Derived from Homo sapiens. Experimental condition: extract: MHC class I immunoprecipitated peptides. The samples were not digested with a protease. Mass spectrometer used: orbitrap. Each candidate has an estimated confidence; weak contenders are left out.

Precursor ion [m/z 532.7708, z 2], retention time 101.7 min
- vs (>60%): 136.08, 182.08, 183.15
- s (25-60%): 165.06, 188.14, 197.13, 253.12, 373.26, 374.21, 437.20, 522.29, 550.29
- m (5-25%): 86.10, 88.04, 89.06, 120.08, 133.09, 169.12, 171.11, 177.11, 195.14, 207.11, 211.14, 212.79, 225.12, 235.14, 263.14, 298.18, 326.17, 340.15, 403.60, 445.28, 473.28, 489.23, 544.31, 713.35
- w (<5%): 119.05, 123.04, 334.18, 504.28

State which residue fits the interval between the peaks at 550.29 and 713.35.
Here the gap is 163.06, a match for tyrosine (Y) with its residue mass of 163.06.

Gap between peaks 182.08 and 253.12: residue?
The peaks are 71.04 apart, matching alanine (A) with residue mass 71.04.

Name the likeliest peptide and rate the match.
[Gln->pyro-Glu]-QLDPIYVAY
Confidence: 99%

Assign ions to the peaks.
182.08 → y_1
136.08 → Y immonium
183.15 → internal PI-CO
522.29 → a_5
550.29 → b_5
197.13 → a_2
437.20 → b_4
374.21 → internal PIY
253.12 → y_2
225.12 → b_2
86.10 → L/I immonium
211.14 → internal PI
235.14 → internal YV-CO
263.14 → internal YV
88.04 → D immonium
473.28 → internal PIYV
340.15 → b_3
713.35 → b_6
326.17 → internal LDP
544.31 → internal PIYVA
171.11 → internal VA
207.11 → b_2-H2O
489.23 → internal DPIY
334.18 → y_3-H2O

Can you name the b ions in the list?
b2, b3, b4, b5 and b6.